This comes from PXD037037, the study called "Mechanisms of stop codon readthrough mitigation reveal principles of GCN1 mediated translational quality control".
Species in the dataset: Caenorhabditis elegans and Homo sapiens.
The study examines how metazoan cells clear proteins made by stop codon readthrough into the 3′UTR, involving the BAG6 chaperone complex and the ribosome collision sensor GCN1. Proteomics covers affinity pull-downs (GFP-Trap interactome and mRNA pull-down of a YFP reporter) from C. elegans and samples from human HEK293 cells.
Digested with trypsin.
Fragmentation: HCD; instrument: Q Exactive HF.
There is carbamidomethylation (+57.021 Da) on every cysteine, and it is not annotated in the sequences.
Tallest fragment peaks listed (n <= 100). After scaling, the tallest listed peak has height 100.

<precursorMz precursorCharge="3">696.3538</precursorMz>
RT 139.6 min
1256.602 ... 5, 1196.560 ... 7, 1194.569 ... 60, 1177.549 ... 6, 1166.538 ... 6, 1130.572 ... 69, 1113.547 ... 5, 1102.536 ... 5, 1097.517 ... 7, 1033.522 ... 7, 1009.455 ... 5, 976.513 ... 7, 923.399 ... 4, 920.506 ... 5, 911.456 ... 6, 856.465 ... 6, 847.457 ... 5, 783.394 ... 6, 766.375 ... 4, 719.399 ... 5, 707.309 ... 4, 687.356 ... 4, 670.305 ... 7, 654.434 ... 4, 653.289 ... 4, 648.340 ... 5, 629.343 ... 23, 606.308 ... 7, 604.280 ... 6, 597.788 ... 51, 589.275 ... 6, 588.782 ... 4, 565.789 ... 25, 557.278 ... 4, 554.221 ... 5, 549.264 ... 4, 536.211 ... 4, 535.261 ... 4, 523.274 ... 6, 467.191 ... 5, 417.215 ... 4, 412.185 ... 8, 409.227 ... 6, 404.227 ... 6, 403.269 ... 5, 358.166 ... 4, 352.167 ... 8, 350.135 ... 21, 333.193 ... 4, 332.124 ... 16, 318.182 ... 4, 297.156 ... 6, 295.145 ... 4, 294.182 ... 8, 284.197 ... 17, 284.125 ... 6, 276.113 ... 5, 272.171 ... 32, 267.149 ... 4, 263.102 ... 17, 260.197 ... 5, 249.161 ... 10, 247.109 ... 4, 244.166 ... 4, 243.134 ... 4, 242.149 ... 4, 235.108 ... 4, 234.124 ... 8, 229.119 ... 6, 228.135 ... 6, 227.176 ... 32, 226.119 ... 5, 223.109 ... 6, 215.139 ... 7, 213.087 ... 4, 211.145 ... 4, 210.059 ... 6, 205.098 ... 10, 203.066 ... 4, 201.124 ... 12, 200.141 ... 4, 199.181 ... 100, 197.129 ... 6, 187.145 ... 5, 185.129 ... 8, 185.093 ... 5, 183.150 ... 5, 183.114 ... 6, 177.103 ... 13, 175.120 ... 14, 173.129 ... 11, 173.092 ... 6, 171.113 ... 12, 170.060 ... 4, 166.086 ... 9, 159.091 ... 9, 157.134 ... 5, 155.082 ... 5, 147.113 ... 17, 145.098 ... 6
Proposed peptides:
1. LIGFFDSIPGEQIM(ox)NHPR (firm)
Share of listed intensity explained: 56%
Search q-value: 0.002
Observed mass: 2086.040 Da
Stretches of unproven order: F4-I8, G10-E11
Ions assigned: y1 = 175.120, a2 = 199.181, b2 = 227.176, y2 = 272.171, int(PGE) = 284.125, b3 = 284.197, int(IGF) = 318.182, int(FDS-H2O) = 332.124, int(FDS) = 350.135, int(GFF) = 352.167, y3 = 409.227, int(PGEQ) = 412.185, int(GFFD) = 467.191, y4 = 523.274, y9(2+) = 549.264, y10-CH4SO(2+) = 565.789, y10-H2O(2+) = 588.782, y10-NH3(2+) = 589.275, y10(2+) = 597.788, y5-CH4SO = 606.308, y5-NH3 = 653.289, y5 = 670.305, y6-CH4SO = 719.399, y6 = 783.394, y7-CH4SO = 847.457, y7 = 911.456, y9-CH4SO = 1033.522, y9 = 1097.517, y10-CH4SO = 1130.572, y10-NH3 = 1177.549, y10 = 1194.569